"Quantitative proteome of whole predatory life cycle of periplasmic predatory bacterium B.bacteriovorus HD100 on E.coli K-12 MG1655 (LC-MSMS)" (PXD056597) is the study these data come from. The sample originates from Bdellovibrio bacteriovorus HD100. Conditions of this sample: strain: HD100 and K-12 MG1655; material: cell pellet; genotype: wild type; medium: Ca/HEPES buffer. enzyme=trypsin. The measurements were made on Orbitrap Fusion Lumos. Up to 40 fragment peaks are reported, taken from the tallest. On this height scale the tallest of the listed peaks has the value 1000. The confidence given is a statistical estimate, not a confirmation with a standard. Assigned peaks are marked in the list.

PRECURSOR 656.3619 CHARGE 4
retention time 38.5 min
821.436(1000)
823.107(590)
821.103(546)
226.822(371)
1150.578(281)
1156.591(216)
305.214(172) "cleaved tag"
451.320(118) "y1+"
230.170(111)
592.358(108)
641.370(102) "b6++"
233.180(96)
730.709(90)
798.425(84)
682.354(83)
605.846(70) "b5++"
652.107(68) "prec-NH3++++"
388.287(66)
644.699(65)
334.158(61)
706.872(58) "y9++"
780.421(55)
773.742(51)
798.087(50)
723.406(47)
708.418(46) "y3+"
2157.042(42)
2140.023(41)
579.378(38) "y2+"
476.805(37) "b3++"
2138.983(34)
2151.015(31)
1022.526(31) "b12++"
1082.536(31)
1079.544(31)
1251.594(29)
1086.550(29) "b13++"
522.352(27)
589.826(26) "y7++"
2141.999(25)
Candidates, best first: {"(+304.21)-NK(+304.21)TEEAYNAREEQK(+304.21)": "90%"}
Mass error: -1.7 ppm
Protein: Hypthetical protein (Bd2100, Q6MLB4)
Residues: 95-108
Order not fixed by the main ion series: N1-T3, N8-E11